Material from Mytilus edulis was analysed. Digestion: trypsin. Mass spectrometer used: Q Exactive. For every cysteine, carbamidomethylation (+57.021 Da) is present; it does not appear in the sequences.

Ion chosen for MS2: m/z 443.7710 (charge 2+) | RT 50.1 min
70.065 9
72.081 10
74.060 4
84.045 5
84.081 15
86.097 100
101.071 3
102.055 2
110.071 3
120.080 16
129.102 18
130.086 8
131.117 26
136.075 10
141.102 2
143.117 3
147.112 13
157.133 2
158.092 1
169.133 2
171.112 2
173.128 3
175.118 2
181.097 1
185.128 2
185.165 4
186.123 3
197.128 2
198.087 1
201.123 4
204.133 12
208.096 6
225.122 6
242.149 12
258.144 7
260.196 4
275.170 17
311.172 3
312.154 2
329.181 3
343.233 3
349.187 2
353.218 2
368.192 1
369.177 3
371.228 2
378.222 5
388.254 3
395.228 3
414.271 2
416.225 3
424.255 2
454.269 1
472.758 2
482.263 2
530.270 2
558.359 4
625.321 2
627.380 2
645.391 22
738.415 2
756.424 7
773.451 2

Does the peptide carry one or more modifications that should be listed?
Nope.

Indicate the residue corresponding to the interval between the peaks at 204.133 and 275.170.
Peak-to-peak difference 71.037; matches alanine (A), residue mass 71.037.

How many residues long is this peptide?
The peptide has 9 residues.

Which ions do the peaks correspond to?
| m/z | ion |
|---|---|
| 147.112 | y1 +K |
| 204.133 | y2 +G |
| 275.170 | y3 +A |
| 388.254 | y4 +L |
| 558.359 | y6 +LG |
| 645.391 | y7 +S |
| 773.451 | y8 +Q |
| 242.149 | b2 +LQ |
| 329.181 | b3 +S |
| 129.102 | y1-H2O |
| 130.086 | y1-NH3 |
| 186.123 | y2-H2O |
| 258.144 | y3-NH3 |
| 371.228 | y4-NH3 |
| 627.380 | y7-H2O |
| 756.424 | y8-NH3 |
| 378.222 | y8-H2O^2 |
| 225.122 | b2-NH3 |
| 311.172 | b3-H2O |
| 312.154 | b3-NH3 |
| 424.255 | b4-H2O |
| 482.263 | b5-NH3 |
| 143.117 | int. LG-CO |
| 157.133 | int. LA-CO |
| 171.112 | int. LG |
| 173.128 | int. SL-CO |
| 185.128 | int. LA |
| 201.123 | int. SL |
| 84.045 | Imm-Q-NH3 |
| 84.081 | Imm-K-NH3 |
| 86.097 | Imm-L/I |
| 101.071 | Imm-Q |

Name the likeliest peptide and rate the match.
LQSLGLAGK
Estimated confidence: 99%